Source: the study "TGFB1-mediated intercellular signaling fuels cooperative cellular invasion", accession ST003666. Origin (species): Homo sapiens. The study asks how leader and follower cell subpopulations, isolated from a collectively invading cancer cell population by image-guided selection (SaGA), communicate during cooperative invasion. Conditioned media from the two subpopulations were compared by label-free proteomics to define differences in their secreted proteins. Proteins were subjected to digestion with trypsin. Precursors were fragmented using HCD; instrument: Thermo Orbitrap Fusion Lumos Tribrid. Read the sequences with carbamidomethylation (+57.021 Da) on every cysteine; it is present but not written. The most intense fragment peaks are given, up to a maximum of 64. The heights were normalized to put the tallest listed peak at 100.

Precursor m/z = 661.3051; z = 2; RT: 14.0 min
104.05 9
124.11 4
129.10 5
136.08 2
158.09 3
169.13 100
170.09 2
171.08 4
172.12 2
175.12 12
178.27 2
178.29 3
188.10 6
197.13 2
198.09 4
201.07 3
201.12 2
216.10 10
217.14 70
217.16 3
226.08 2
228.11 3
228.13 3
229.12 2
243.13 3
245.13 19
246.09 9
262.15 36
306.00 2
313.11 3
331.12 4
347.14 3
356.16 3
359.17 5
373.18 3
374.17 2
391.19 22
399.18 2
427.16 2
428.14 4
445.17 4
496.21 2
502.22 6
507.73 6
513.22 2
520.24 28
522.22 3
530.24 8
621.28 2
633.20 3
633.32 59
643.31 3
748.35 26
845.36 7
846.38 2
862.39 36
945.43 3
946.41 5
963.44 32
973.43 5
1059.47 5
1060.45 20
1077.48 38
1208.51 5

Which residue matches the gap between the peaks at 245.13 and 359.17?
The step is 114.04; asparagine (N) has residue mass 114.04 and matches it.

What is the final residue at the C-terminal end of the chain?
Arginine (R)

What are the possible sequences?
LMNTNDLEESR
Certainty: firm

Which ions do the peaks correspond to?
104.05 (Imm-M); 158.09 (y1-NH3+); 175.12 (y1+); 188.10 (int(NT-CO)); 198.09 (int(NT-H2O)); 201.12 (int(DL-CO)); 216.10 (int(NT)); 217.14 (a2+); 229.12 (int(DL)); 243.13 (int(LE)); 245.13 (b2+); 246.09 (int(MN)); 262.15 (y2+); 313.11 (int(TND-H2O)); 331.12 (int(TND)); 347.14 (int(MNT)); 359.17 (b3+); 373.18 (y3-H2O+); 374.17 (y3-NH3+); 391.19 (y3+); 445.17 (int(NTND)); 502.22 (y4-H2O+); 520.24 (y4+); 530.24 (y9-H2O++); 633.32 (y5+); 748.35 (y6+); 845.36 (y7-NH3+); 862.39 (y7+); 945.43 (y8-H2O+); 946.41 (y8-NH3+); 963.44 (y8+); 1059.47 (y9-H2O+); 1060.45 (b9+); 1077.48 (y9+); 1208.51 (y10+)

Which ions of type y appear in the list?
y1, y2, y3, y4, y5, y6, y7, y8, y9 and y10.

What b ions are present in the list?
b2, b3 and b9.

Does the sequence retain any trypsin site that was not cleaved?
The peptide contains none.